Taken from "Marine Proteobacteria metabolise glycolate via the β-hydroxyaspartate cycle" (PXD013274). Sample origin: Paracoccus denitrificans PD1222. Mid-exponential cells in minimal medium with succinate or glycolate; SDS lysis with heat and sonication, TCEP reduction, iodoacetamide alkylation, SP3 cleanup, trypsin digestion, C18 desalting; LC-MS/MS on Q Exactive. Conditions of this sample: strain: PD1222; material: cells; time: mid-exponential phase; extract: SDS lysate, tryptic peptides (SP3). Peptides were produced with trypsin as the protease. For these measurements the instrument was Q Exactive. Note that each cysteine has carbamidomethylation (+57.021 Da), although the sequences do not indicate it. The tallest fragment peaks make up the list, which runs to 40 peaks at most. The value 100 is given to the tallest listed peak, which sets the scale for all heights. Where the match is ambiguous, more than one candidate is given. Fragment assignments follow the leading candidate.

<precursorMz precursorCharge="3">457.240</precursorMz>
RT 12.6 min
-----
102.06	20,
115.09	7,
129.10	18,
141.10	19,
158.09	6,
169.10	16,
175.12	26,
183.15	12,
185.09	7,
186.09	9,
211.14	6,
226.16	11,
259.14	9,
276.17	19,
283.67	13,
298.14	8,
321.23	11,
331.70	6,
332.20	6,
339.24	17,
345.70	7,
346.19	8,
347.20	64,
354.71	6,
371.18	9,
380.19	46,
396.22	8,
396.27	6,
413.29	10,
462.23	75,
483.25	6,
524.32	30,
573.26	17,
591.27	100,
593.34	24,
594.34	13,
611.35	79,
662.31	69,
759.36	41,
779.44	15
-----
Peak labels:
- imm E, 102.06
- int. PA-CO, 141.10
- y1-NH3, 158.09
- int. PA, 169.10
- y1, 175.12
- int. PI-CO, 183.15
- int. SP, 185.09
- int. GQ, 186.09
- int. PI, 211.14
- b2, 226.16
- y2-NH3, 259.14
- y2, 276.17
- int. PAE, 298.14
- b3-H2O, 321.23
- b3, 339.24
- b7-H2O(2+), 345.70
- b7-NH3(2+), 346.19
- y3, 347.20
- b7(2+), 354.71
- y7-H2O(2+), 371.18
- y7(2+), 380.19
- y4, 462.23
- b5, 524.32
- y5-H2O, 573.26
- y5, 591.27
- b6-H2O, 593.34
- b6, 611.35
- y6, 662.31
- y7, 759.36
- b8, 779.44
Likeliest peptide: KPIGQSPAEDATR (high)
Molecular formula: C57H96N18O21 | Share of listed intensity explained: 89% | Backbone bonds with an ion: 10 of 12 | Organism: Paracoccus denitrificans